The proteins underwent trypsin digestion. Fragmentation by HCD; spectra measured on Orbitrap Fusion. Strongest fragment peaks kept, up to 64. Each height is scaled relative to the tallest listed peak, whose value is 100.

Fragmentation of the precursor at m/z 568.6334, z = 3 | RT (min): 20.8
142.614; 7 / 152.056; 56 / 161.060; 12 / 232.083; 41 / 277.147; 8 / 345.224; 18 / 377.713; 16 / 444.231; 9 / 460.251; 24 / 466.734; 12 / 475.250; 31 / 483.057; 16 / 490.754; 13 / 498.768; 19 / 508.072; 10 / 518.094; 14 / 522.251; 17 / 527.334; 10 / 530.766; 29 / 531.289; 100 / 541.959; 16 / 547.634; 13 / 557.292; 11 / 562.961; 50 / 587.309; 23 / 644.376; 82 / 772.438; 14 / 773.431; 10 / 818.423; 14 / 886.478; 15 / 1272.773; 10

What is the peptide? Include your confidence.
#1 RKLESGM[Oxidation]NQLADAVR [high, 99%]

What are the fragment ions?
345.224 y3, 377.713 y7-H2O²⁺, 460.251 y4, 466.734 b8²⁺, 522.251 b9-NH3²⁺, 527.334 b4, 530.766 b9²⁺, 531.289 y5, 562.961 precursor-NH3³⁺, 587.309 b10²⁺, 644.376 y6, 772.438 y7, 818.423 b7, 886.478 y8